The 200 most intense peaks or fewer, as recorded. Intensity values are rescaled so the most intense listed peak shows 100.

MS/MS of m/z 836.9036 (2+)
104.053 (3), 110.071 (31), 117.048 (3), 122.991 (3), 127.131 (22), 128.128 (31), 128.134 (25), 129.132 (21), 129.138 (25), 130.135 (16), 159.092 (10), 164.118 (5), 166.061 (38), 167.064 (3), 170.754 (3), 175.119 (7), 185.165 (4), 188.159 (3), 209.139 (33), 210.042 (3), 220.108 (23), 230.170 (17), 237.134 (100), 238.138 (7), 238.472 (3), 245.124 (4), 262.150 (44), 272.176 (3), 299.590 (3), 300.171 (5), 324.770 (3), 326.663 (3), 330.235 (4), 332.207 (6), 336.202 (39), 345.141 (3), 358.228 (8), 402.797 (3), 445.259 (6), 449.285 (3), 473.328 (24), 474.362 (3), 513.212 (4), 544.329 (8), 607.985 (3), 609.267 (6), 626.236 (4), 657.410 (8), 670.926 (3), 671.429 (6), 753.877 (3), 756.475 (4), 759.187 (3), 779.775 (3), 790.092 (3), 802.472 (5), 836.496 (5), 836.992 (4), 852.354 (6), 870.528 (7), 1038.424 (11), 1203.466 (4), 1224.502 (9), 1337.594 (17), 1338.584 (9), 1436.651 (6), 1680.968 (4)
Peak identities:
mz,ion
175.119,y1
262.150,y2
609.267,y5
852.354,y7
1038.424,y8
1224.502,y9
1337.594,y10
1436.651,y11
237.134,b2
336.202,b3
449.285,b4
245.124,y2-NH3
209.139,a2
272.176,internal LW-CO
300.171,internal LW
345.141,internal NET
104.053,Imm-M
110.071,Imm-H
159.092,Imm-W
127.131,reporter ion
128.128,reporter ion
128.134,reporter ion
129.132,reporter ion
129.138,reporter ion
130.135,reporter ion
238.138,b2 M+1
Top candidate: VHVLWWNETMDSR - 99%
PTMs: none
Bonds covered: 8 of 12
Protein: Nipsnap homolog 3A (NIPSNAP3A, G1SU01)

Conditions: The sample under study is from Oryctolagus cuniculus. Sample details: strain: New Zealand White; material: left ventricular myocardium; tmt channels: daunorubicin-treated and saline control, 3 animals each. Cleaved with trypsin. Mass spectrometer: Q Exactive. Fragmentation method: HCD.